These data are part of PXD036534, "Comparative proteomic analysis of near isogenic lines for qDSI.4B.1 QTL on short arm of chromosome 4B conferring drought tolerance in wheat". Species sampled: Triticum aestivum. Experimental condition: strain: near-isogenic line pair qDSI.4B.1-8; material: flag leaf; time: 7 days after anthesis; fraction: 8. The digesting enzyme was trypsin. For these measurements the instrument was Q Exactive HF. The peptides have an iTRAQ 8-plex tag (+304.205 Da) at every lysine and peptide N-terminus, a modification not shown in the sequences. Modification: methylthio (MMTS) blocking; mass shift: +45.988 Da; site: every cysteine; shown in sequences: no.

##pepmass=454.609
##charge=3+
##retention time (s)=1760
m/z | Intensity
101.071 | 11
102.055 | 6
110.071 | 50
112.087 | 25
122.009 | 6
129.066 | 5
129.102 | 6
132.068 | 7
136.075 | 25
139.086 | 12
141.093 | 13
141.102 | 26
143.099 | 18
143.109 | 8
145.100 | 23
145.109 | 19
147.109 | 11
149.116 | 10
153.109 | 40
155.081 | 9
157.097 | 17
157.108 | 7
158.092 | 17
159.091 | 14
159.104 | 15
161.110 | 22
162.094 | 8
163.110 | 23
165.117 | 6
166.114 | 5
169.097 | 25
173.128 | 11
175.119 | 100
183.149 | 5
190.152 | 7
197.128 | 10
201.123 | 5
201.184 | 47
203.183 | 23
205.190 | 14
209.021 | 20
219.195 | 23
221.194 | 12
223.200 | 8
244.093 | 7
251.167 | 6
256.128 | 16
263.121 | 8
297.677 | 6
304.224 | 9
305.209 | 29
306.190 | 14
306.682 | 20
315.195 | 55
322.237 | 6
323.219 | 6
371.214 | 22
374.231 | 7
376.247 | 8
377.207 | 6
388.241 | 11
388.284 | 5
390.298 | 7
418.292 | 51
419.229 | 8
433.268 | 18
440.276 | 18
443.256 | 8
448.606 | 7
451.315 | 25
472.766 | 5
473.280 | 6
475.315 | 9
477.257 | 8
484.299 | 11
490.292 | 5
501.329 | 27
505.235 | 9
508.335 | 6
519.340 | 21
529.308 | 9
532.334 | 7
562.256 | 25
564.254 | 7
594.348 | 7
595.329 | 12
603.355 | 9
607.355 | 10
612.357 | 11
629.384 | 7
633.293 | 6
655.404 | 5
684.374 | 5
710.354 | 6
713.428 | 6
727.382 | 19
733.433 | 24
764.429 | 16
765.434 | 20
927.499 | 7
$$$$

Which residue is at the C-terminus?
R = arginine.

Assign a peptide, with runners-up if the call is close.
LTVDQLGRR
Confidence: near certain, 99%

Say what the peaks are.
101.07 immonium Q; 112.09 immonium R-NH3; 157.11 y1-H2O; 158.09 y1-NH3; 166.11 y2++; 175.12 y1; 251.17 y4++; 306.68 y5-NH3++; 315.20 y5++; 371.21 y3-NH3; 388.24 y3; 390.30 a1; 418.29 b1; 448.61 prec-H2O+++; 472.77 y8++; 484.30 y4-NH3; 501.33 y4; 519.34 b2; 594.35 b8++; 612.36 y5-NH3; 629.38 y5; 727.38 y6-NH3; 733.43 b4; 927.50 y8-NH3

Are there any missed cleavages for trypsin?
1 (after R8).

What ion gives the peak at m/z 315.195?
The peak at m/z 315.195 is assigned to y5++, which represents the last 5 residues (QLGRR), charge 2+.

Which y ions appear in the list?
y1, y2, y3, y4, y5 and y8.

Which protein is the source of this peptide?
Uncharacterized protein (CFC21_059820, A0A9R1GR82), residues 69 to 77 (not unique: other genes encoding it, 1).